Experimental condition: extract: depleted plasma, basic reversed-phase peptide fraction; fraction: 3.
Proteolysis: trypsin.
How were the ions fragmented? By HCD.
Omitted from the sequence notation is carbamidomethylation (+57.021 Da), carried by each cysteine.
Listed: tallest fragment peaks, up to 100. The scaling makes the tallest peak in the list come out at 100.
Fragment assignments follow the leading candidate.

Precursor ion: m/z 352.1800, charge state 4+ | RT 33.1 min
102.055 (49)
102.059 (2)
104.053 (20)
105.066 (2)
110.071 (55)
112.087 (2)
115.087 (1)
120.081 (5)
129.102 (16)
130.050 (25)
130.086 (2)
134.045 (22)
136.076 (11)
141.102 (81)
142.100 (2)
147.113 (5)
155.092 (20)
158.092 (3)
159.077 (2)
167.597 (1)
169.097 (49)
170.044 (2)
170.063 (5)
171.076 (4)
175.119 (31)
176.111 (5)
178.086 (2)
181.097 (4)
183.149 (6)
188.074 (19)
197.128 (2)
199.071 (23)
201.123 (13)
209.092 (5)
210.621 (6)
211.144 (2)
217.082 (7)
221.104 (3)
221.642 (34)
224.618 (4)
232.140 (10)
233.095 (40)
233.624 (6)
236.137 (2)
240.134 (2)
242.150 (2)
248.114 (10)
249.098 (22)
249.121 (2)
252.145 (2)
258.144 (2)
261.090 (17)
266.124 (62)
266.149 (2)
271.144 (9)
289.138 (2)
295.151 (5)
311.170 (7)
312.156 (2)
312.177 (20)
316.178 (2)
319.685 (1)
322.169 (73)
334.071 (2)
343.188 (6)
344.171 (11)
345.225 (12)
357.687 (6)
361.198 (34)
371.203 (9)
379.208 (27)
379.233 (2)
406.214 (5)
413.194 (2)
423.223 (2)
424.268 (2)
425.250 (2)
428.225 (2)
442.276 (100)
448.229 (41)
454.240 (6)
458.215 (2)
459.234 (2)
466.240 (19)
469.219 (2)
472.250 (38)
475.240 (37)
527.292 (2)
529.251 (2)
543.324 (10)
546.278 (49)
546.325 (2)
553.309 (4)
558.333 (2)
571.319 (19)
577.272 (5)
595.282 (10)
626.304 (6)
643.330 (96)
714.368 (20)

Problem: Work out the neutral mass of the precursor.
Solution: 1404.691 Da, calculated as (m/z − 1.00728) × 4.

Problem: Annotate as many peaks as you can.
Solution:
m/z 175.119: y1
m/z 312.177: y2
m/z 475.240: y3
m/z 546.278: y4
m/z 643.330: y5
m/z 322.169: y5^2
m/z 714.368: y6
m/z 357.687: y6^2
m/z 406.214: y7^2
m/z 271.144: y7^3
m/z 266.124: b2
m/z 379.208: b3
m/z 466.240: b4
m/z 233.624: b4^2
m/z 595.282: b5
m/z 158.092: y1-NH3
m/z 295.151: y2-NH3
m/z 458.215: y3-NH3
m/z 529.251: y4-NH3
m/z 626.304: y5-NH3
m/z 248.114: b2-H2O
m/z 249.098: b2-NH3
m/z 361.198: b3-H2O
m/z 448.229: b4-H2O
m/z 224.618: b4-H2O^2
m/z 577.272: b5-H2O
m/z 289.138: b5-H2O^2
m/z 141.102: int(PA-CO)
m/z 169.097: int(PA)
m/z 199.071: int(SE-H2O)
m/z 201.123: int(LS)
m/z 217.082: int(SE)
m/z 240.134: int(APA)
m/z 242.150: int(QL)
m/z 266.149: int(PAP)
m/z 469.219: int(PAYH)
m/z 102.055: immonium E
m/z 110.071: immonium H
m/z 112.087: immonium R-NH3
m/z 136.076: immonium Y

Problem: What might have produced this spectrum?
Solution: HQLSEPAPAYHR
Assignment confidence: near certain
Next best: none in contention

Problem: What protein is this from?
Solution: Serpin A11 (SERPINA11, Q86U17), residues 38 to 49.

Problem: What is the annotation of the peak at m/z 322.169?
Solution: m/z 322.169 corresponds to y5^2, i.e. the last 5 residues (PAYHR), charge 2+.

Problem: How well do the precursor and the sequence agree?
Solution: The calculated m/z equals 352.1797; accordingly, the error equals +0.7 ppm.

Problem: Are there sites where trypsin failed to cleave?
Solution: The peptide contains none.